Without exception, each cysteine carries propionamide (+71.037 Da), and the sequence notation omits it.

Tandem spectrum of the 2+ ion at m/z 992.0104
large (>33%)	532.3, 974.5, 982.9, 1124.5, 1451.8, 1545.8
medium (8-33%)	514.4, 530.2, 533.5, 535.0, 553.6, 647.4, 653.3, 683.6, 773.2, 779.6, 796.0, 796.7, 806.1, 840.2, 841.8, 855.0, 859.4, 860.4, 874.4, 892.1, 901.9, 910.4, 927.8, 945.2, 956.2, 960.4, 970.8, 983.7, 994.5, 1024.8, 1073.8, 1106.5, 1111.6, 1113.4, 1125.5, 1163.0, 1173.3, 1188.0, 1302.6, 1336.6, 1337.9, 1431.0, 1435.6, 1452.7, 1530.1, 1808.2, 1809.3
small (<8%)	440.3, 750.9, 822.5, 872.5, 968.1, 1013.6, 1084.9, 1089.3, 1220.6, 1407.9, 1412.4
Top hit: [Gln->pyro-Glu]-QVKVDKDNTIIVDGQGDR [very high, 99%]
PTMs: cyclisation to pyroglutamate on the N-terminus
Chemical formula: C83H139N25O31
Mass error: -0.3 ppm
Share of listed intensity explained: 46%
Bond coverage: 6 of 17
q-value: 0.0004
Source protein: Chaperonin GroEL (groL, A0A4P9CBZ7)
Location: 320-337
Precursor neutral mass: 1982.006 Da
Annotation:
m/z 532.3: y5
m/z 533.5: y5+i
m/z 647.4: y6
m/z 653.3: a6
m/z 859.4: y8
m/z 910.4: b8
m/z 982.9: precursor-18^2
m/z 994.5: b9-17
m/z 1073.8: y10
m/z 1106.5: b10-18
m/z 1124.5: b10
m/z 1125.5: b10+i
m/z 1220.6: b11-17
m/z 1302.6: y12
m/z 1336.6: b12
m/z 1451.8: b13
m/z 1452.7: b13+i
m/z 1545.8: y14

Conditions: Taxonomy: Eubacterium maltosivorans. Experimental condition: material: cells; time: late exponential phase. Digested with trypsin. Setup: LTQ Orbitrap, CID. Fragment tolerance: 0.5 m/z.